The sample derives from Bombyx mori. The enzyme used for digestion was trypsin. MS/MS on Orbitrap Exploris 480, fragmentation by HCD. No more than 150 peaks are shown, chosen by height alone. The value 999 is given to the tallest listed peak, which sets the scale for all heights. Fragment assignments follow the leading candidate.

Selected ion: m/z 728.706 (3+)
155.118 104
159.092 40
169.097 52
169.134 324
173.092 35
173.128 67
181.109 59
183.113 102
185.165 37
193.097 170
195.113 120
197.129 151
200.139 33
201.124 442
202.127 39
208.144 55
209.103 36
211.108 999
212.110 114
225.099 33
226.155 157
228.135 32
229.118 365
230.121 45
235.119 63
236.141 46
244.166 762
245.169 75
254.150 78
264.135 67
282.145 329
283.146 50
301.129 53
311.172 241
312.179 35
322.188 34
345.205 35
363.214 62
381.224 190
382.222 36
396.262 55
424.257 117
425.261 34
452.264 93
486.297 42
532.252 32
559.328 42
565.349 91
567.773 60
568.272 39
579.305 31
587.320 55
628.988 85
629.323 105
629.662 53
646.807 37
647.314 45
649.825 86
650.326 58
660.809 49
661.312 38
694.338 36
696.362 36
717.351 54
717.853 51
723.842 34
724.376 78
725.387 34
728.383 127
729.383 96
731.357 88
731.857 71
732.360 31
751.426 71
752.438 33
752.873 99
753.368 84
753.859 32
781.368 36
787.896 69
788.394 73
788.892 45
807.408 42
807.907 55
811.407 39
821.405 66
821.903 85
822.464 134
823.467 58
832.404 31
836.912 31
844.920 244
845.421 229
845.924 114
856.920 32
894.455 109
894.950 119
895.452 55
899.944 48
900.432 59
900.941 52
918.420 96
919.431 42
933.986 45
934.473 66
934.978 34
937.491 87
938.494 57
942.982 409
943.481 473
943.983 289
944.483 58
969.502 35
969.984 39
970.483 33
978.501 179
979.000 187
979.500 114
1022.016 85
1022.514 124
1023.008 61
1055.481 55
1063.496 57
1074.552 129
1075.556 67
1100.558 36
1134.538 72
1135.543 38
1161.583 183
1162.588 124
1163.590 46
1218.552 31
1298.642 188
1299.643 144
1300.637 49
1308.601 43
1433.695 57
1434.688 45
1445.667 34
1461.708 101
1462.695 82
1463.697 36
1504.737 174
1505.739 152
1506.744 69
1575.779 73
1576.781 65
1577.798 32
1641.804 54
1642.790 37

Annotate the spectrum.
244.166 y2 | 381.224 y3 | 452.264 y4 | 565.349 y5 | 751.426 y6 | 822.464 y7 | 937.491 y8 | 1074.552 y9 | 1161.583 y10 | 1298.642 y11 | 649.825 y11++ | 1461.708 y12 | 731.357 y12++ | 787.896 y13++ | 844.920 y14++ | 894.455 y15++ | 942.982 y16++ | 628.988 y16+++ | 978.501 y17++ | 1022.016 y18++ | 229.118 b2 | 1433.695 b13 | 717.351 b13++ | 226.155 y2-H2O | 363.214 y3-H2O | 934.473 y16-NH3++ | 969.502 y17-H2O++ | 969.984 y17-NH3++ | 211.108 b2-H2O | 282.145 b3-H2O | 201.124 a2 | 169.097 internal AP | 169.134 internal PV-CO | 181.109 internal AH-CO | 197.129 internal PV | 200.139 internal NL-CO | 209.103 internal AH | 225.099 internal HS | 228.135 internal NL | 235.119 internal HP | 301.129 internal YH | 311.172 internal PVN | 322.188 internal LAH | 424.257 internal PVNL | 587.320 internal PVNLY | 724.376 internal PVNLYH | 159.092 imm(W) | 202.127 a2 iso1 | 212.110 b2-H2O iso1 | 230.121 b2 iso1 | 245.169 y2 iso1 | 283.146 b3-H2O iso1 | 425.261 internal PVNL iso1 | 629.323 y16+++ iso1 | 629.662 y16+++ iso2 | 650.326 y11++ iso1 | 717.853 b13++ iso1 | 731.857 y12++ iso1 | 732.360 y12++ iso2 | 788.394 y13++ iso1 | 788.892 y13++ iso2 | 823.467 y7 iso1 | 845.421 y14++ iso1 | 845.924 y14++ iso2 | 894.950 y15++ iso1 | 895.452 y15++ iso2 | 934.978 y16-NH3++ iso1 | 938.494 y8 iso1 | 943.481 y16++ iso1 | 943.983 y16++ iso2 | 944.483 y16++ iso3 | 970.483 y17-NH3++ iso1 | 979.000 y17++ iso1 | 979.500 y17++ iso2 | 1022.514 y18++ iso1 | 1023.008 y18++ iso2 | 1075.556 y9 iso1 | 1162.588 y10 iso1 | 1163.590 y10 iso2 | 1299.643 y11 iso1 | 1300.637 y11 iso2 | 1434.688 b13 iso1

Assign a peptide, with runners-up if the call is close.
(+42.01)-VSAPVNLYHSHDAWLAHPK
Chance of being right: 85%
Could also be: none of these (15%)